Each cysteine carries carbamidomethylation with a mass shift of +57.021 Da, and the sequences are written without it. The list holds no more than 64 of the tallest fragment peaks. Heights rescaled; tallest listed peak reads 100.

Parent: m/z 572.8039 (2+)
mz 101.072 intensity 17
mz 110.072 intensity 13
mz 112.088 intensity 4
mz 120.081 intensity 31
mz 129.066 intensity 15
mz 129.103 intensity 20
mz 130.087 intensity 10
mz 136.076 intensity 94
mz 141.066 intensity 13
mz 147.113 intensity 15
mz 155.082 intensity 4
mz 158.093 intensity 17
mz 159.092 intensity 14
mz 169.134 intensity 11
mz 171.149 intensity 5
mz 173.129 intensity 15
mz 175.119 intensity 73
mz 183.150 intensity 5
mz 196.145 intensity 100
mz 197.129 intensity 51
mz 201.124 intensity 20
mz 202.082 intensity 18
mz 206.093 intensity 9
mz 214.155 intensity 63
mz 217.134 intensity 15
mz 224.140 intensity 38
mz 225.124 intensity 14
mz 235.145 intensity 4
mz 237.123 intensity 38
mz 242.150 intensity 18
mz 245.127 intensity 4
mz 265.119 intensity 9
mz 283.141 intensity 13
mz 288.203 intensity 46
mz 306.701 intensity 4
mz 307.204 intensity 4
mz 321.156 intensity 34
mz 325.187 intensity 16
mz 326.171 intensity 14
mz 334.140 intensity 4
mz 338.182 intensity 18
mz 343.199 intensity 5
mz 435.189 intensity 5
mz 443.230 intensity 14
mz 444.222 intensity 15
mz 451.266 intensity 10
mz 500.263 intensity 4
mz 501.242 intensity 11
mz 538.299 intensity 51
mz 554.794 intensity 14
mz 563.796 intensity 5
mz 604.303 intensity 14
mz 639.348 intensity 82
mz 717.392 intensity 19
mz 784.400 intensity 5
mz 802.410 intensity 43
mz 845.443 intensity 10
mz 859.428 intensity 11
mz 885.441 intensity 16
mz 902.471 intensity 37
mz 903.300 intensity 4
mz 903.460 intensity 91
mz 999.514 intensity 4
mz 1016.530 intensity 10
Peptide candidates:
- QLTYTSIYR (0.99)
Modified residues: none
Share of listed intensity explained: 59%
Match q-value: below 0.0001
Observed mass: 1143.593 Da
Peak identities: 101.07: a1, 112.09: imm(R-NH3), 136.08: imm(Y), 158.09: y1-NH3, 173.13: int. SI-CO, 175.12: y1, 201.12: int. SI, 214.16: a2, 224.14: b2-H2O, 225.12: b2-NH3, 237.12: int. TY-CO, 242.15: b2, 265.12: int. TY, 321.16: y2-NH3, 325.19: b3-H2O, 326.17: b3-NH3, 338.18: y2, 343.20: b3, 443.23: y7-H2O++, 451.27: y3, 500.26: y8-NH3++, 538.30: y4, 563.80: precursor-H2O++, 639.35: y5, 784.40: y6-H2O, 802.41: y6, 885.44: y7-H2O, 903.46: y7, 999.51: y8-NH3

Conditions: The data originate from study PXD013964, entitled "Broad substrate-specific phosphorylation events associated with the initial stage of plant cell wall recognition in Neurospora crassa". Organism(s): Neurospora crassa. The sample: strain: FGSC 2489; genotype: wild type; medium: Vogel's salts, pre-grown on 2% sucrose; treatment: cellobiose; dose: 0.5%; time: 2 minute. Proteins were cut into peptides with trypsin. MS instrument: Q Exactive.